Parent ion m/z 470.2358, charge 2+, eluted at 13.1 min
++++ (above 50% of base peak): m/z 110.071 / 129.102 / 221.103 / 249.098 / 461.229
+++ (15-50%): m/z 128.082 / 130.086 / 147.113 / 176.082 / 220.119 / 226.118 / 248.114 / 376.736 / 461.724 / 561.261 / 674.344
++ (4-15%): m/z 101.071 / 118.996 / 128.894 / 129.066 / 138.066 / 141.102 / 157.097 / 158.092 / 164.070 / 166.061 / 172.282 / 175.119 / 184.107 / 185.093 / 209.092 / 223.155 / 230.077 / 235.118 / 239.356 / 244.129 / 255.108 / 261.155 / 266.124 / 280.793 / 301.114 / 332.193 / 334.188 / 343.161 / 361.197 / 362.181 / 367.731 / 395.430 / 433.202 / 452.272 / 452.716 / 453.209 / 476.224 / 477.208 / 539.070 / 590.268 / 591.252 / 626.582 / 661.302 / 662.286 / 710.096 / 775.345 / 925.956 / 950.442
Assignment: QHIDNANK
Confidence in the match: secure
Modified residues: none; Theoretical neutral mass: 938.4570 Da; Explained intensity: 63%; Bond coverage: 5 of 7
Fragment matches:
mz,ion
249.098,b2-NH3+
129.102,y1-H2O+
461.229,parent-H2O++
110.071,imm. H
461.724,parent-NH3++
248.114,b2-H2O+
130.086,y1-NH3+
147.113,y1+
561.261,y5+
674.344,y6+
261.155,y2+
244.129,y2-NH3+
476.224,b4-H2O+
591.252,b5-NH3+
361.197,b3-H2O+
362.181,b3-NH3+
661.302,b6-H2O+
266.124,b2+
230.077,internal DN
477.208,b4-NH3+
662.286,b6-NH3+
101.071,a1+
332.193,y3+
343.161,internal IDN
590.268,b5-H2O+
775.345,b7-H2O+
301.114,internal DNA

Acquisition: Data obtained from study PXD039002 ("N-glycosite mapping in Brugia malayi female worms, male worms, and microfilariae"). Origin (species): Brugia malayi. Experimental condition: material: microfilariae; time: microfilariae; treatment: PNGase F deglycosylation in 18O water; extract: total tryptic peptides (no enrichment). Digestion was done with trypsin. Note that the data were acquired on Q Exactive with HCD fragmentation.